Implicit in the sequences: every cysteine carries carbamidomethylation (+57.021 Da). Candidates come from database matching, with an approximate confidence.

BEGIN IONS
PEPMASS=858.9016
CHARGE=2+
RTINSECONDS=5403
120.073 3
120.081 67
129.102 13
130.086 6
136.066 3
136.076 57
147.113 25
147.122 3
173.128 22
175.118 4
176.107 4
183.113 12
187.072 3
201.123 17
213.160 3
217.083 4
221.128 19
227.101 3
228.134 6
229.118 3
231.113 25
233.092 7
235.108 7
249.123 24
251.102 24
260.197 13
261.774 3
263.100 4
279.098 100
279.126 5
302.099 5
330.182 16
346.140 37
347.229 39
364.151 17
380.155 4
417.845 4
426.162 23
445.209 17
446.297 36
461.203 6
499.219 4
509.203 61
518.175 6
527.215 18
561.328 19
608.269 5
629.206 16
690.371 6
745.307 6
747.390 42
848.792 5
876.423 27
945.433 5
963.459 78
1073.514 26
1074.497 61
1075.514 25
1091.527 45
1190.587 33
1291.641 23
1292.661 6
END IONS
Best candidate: YDFTVQSEGEDVSLK
Reliability: confident
Not ruled out: none in contention
PTMs: none | Precursor error: -0.2 ppm | Backbone bonds with an ion: 13 of 14 | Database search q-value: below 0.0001 | Protein match: FAS1 domain-containing protein (LOC100799605, I1M665) | Position in protein: 319-333 | Organism: Glycine max | Residues the ladder does not order: Y1-D2
Peaks accounted for: 279.098: b2 | 963.459: y9 | 120.081: imm F | 509.203: b4-H2O | 1074.497: y10-NH3 | 136.076: imm Y | 1091.527: y10 | 747.390: y7 | 347.229: y3 | 346.140: internal-DFT-H2O | 446.297: y4 | 1190.587: y11 | 876.423: y8 | 1073.514: y10-H2O | 147.113: y1 | 231.113: internal-FT-H2O | 251.102: a2 | 249.123: internal-FT | 426.162: b3 | 1291.641: y12 | 173.128: internal-TV-CO | 561.328: y5 | 221.128: internal-FT-CO | 527.215: b4 | 364.151: internal-DFT | 201.123: internal-TV | 129.102: y1-H2O | 260.197: y2 | 183.113: internal-TV-H2O | 690.371: y6 | 130.086: y1-NH3 | 228.134: internal-VQ | 302.099: internal-GED | 608.269: b5-H2O | 499.219: a4 | 217.083: internal-SE | 187.072: internal-EG

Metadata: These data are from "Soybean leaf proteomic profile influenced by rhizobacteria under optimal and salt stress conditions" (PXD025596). The analysed material came from Glycine max. Experimental condition: material: leaf; setting: growth chamber, vermiculite; time: 28 days after planting. Enzyme: trypsin. The instrument in this experiment was Q Exactive HF.